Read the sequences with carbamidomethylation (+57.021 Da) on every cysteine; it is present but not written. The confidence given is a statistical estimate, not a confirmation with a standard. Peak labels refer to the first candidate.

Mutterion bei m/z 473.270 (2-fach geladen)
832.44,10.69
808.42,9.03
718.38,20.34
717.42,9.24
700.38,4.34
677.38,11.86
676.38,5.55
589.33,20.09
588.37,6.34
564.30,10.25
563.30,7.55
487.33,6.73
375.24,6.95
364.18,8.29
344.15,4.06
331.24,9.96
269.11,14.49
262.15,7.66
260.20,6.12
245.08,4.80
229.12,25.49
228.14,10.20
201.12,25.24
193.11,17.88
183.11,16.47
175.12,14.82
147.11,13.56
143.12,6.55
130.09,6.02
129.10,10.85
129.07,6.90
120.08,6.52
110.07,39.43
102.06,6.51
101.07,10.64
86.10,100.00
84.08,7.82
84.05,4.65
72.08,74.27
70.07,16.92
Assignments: y1 +K = 147.11; y2 +L = 260.20; y3 +A = 331.24; y5 +GV = 487.33; y6 +T = 588.37; y7 +E = 717.42; y8 +D = 832.44; b2 +LD = 229.12; y1-H2O = 129.10; y1-NH3 = 130.09; a2 = 201.12; internal GVA = 228.14; internal DE = 245.08; imm(V) = 72.08; imm(E-H2O) = 84.05; imm(K-NH3) = 84.08; imm(L/I) = 86.10; imm(E) = 102.06
Candidate sequences:
- LDETGVALK (90%)
Formula: C41H72N10O15
Explained intensity: 56%
Cleavages seen: 7 of 8
Protein: DNA topoisomerase 2-beta (TOP2B, Q02880)
Residues: 300-308
Species: Homo sapiens
Precursor neutral mass: 944.525 Da

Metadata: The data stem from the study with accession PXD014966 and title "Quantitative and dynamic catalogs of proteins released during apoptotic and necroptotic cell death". The sample analysed here came from Homo sapiens. For digestion, trypsin was used. Precursor fragmentation: HCD.